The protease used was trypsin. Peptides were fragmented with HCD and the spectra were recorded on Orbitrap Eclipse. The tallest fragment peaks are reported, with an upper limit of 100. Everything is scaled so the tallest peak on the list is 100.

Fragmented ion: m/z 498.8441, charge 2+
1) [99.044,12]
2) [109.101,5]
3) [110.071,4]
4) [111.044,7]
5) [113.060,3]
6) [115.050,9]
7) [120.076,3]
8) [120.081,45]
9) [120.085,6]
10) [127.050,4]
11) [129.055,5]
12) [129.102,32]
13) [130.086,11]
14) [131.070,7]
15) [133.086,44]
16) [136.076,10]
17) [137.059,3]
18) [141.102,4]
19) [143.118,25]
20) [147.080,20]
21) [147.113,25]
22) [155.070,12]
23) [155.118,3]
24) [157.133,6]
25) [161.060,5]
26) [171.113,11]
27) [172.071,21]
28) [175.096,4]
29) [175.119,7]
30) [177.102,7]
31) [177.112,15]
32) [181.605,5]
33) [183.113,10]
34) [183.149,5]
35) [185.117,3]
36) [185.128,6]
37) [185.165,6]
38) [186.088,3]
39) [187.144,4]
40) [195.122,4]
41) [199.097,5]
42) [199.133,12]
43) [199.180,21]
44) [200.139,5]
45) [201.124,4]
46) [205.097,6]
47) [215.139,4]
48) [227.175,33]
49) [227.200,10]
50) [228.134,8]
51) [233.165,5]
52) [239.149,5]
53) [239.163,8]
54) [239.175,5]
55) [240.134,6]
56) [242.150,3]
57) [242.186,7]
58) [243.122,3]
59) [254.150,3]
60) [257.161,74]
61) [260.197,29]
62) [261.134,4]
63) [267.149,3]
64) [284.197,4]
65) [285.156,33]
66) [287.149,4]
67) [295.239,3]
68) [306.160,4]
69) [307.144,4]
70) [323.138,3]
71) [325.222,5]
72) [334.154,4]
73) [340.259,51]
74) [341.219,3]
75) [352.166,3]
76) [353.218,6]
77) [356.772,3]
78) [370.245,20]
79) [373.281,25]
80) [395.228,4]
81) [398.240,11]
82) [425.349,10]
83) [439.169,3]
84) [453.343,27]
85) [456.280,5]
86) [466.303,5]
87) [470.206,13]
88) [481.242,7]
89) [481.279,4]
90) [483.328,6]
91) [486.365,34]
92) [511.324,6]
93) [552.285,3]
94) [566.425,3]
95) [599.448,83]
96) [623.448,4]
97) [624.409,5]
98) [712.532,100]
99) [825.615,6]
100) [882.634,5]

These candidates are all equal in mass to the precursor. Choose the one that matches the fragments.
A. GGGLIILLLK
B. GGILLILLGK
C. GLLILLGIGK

A, that is, GGGLIILLLK. Matched b and y fragment ions: 15 for A, 5 for B and 4 for C.

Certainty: high
Labelled peaks: 115.05: b2, 129.10: y1-H2O, 130.09: y1-NH3, 147.11: y1, 172.07: b3, 228.13: internal GGL, 242.19: y2-H2O, 257.16: a4, 260.20: y2, 284.20: internal GLI, 285.16: b4, 340.26: internal LII, 341.22: internal GGLI, 356.77: y6 2+, 370.25: a5, 373.28: y3, 398.24: b5, 453.34: internal LIIL, 483.33: a6, 486.37: y4, 511.32: b6, 599.45: y5, 624.41: b7, 712.53: y6, 825.62: y7, 882.63: y8